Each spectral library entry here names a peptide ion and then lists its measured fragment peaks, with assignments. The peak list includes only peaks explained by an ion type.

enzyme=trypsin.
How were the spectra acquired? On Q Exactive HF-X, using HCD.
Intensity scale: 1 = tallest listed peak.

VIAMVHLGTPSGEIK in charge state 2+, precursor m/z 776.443
BEGIN PEAKS
m=110.073 h=0.16 Imm-H
m=129.104 h=0.25 y1-H2O
m=130.088 h=0.18 y1-NH3
m=147.115 h=0.45 y1
m=185.168 h=0.52 a2
m=203.087 h=0.10 int. AM
m=213.163 h=0.50 b2
m=237.138 h=0.10 int. VH
m=260.200 h=0.45 y2
m=284.201 h=1.00 b3
m=302.158 h=0.10 int. AMV
m=415.244 h=0.54 b4
m=514.315 h=0.19 b5
m=519.791 h=0.49 y10++
m=569.326 h=0.15 y11++
m=623.381 h=0.15 a6
m=630.356 h=0.51 y6
m=634.845 h=0.14 y12++
m=651.374 h=0.46 b6
m=670.366 h=0.41 y13++
m=726.913 h=0.14 y14++
m=731.403 h=0.18 y7
m=764.460 h=0.36 b7
m=788.426 h=1.00 y8
m=901.513 h=0.59 y9
m=922.533 h=0.17 b9
m=1038.572 h=0.99 y10
m=1137.643 h=0.30 y11
m=1292.687 h=0.29 b13
END PEAKS
Confidence: near certain

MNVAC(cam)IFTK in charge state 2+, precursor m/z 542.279
BEGIN PEAKS
m=104.055 h=0.83 Imm-M
m=120.083 h=0.24 Imm-F
m=129.104 h=0.17 y1-H2O
m=130.088 h=0.09 y1-NH3
m=147.115 h=0.16 y1
m=186.126 h=0.13 int. NV-CO
m=214.122 h=0.06 int. NV
m=218.100 h=0.08 a2
m=221.132 h=0.16 int. FT-CO
m=229.068 h=0.21 b2-NH3
m=232.079 h=0.09 int. AC(cam)
m=246.094 h=1.00 b2
m=246.129 h=0.05 int. C(cam)I-CO
m=248.164 h=0.19 y2
m=249.127 h=0.12 int. FT
m=274.124 h=0.06 int. C(cam)I
m=328.138 h=0.05 b3-NH3
m=331.147 h=0.09 int. VAC(cam)
m=345.164 h=0.27 b3
m=395.235 h=0.30 y3
m=421.198 h=0.05 int. C(cam)IF
m=508.320 h=0.15 y4
m=668.353 h=0.38 y5
m=721.381 h=0.07 y6-H2O
m=739.391 h=0.77 y6
m=838.461 h=0.42 y7
m=935.478 h=0.09 y8-NH3
m=952.505 h=0.29 y8
END PEAKS
Confidence: near certain